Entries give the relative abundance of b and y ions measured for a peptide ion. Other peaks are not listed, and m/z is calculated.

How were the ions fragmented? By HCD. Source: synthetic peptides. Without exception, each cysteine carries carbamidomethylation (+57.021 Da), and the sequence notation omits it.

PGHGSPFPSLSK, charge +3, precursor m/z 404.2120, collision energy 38
146.574=9 [b3²⁺]
147.113=36 [y1]
155.081=6 [b2]
218.601=24 [b5²⁺]
234.145=79 [y2]
266.160=22 [y5²⁺]
267.127=24 [b6²⁺]
292.140=19 [b3]
347.229=30 [y3]
349.162=9 [b4]
434.261=54 [y4]
436.194=91 [b5]
531.314=100 [y5]
533.247=8 [b6]
678.382=5 [y6]
680.315=5 [b7]

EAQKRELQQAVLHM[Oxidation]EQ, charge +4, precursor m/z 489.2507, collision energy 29
147.076=100 [y1]
201.087=5 [b2]
394.879=3 [b10³⁺]
492.267=27 [b8²⁺]
511.283=19 [b13³⁺]
556.296=33 [b9²⁺]
560.295=32 [b14³⁺]
591.815=21 [b10²⁺]
603.309=40 [b15³⁺]
608.984=7 [y15³⁺]
641.349=9 [b11²⁺]
673.297=8 [y5]
697.891=7 [b12²⁺]
766.421=12 [b13²⁺]

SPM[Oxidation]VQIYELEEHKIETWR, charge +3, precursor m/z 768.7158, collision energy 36
175.119=96 [y1]
185.092=37 [b2]
332.127=38 [b3]
361.198=15 [y2]
431.196=14 [b4]
462.246=50 [y3]
485.267=28 [y7²⁺]
559.254=10 [b5]
591.289=71 [y4]
614.309=12 [y9²⁺]
670.852=28 [y10²⁺]
672.339=10 [b6]
704.373=100 [y5]
735.373=29 [y11²⁺]
816.904=42 [y12²⁺]
832.468=83 [y6]
873.446=32 [y13²⁺]
937.476=10 [y14²⁺]
969.526=74 [y7]
1098.569=55 [y8]
1227.612=36 [y9]
1340.696=27 [y10]
1469.738=10 [y11]
1632.802=15 [y12]